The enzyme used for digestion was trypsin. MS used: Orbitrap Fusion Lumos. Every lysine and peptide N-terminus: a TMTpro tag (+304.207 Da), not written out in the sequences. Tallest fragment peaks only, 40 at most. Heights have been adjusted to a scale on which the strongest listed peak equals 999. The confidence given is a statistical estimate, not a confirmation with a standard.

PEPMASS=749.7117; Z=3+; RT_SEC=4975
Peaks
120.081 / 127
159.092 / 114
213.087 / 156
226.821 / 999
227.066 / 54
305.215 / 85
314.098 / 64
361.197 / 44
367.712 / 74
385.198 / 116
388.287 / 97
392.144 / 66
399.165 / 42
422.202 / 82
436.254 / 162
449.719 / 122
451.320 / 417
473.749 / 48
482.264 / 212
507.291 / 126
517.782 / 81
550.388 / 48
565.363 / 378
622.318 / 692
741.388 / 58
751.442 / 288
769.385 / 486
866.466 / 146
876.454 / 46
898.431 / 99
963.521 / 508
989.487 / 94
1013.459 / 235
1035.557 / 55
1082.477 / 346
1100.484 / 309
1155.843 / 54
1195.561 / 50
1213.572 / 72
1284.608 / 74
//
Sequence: MADFEDSLAPDWNK [0.99]
Mods: only the fixed ones
Chemical formula: C88[13C]14H153N19[15N]4O31S
Calculated monoisotopic mass: 2246.1175 Da
Neutral mass: 2246.113 Da
Cleavage: one end was not made by the enzyme
Annotated peaks: immonium F (120.081), immonium W (159.092), PD internal (213.087), cleaved tag (305.215), y3-NH3²⁺ (367.712), DFE internal (392.144), PDW internal (399.165), b1 (436.254), y1 (451.320), y5-NH3²⁺ (473.749), y5²⁺ (482.264), b2 (507.291), y6²⁺ (517.782), y2 (565.363), b3 (622.318), a4 (741.388), y3 (751.442), b4 (769.385), y4 (866.466), b5 (898.431), y5 (963.521), b6 (1013.459), b7-H2O (1082.477), b7 (1100.484), b8-H2O (1195.561), b8 (1213.572), b9 (1284.608)